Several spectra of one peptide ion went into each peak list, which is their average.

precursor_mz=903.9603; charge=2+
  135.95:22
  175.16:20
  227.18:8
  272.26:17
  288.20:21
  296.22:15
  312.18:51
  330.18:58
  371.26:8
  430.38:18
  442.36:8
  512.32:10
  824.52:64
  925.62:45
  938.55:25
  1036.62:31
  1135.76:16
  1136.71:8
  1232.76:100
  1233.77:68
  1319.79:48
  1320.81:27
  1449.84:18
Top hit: ASEAESPVVIHAWSAPR
Certainty: 99%
Other candidates: none
Elemental formula: C80H123N23O25
Calculated mass: 1805.9060 Da
Share of listed intensity explained: 62%
Order not fixed by the main ion series: A1-E3, A4-E5, V9-I10, H11-W13, S14-A15
What each peak is:
  135.95:22 ?
  175.16:20 y1
  227.18:8 ?
  272.26:17 y2
  288.20:21 b3
  296.22:15 ?
  312.18:51 ?
  330.18:58 ?
  371.26:8 ?
  430.38:18 y4
  442.36:8 ?
  512.32:10 ?
  824.52:64 y7
  925.62:45 ?
  938.55:25 ?
  1036.62:31 y9
  1135.76:16 y10
  1136.71:8 y10 13C
  1232.76:100 y11
  1233.77:68 y11 13C
  1319.79:48 y12
  1320.81:27 y12 13C
  1449.84:18 ?

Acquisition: The sample was taken from Zea mays. Ion dissociation was performed by HCD. Fragment masses are of low resolution, good to about 0.5 m/z.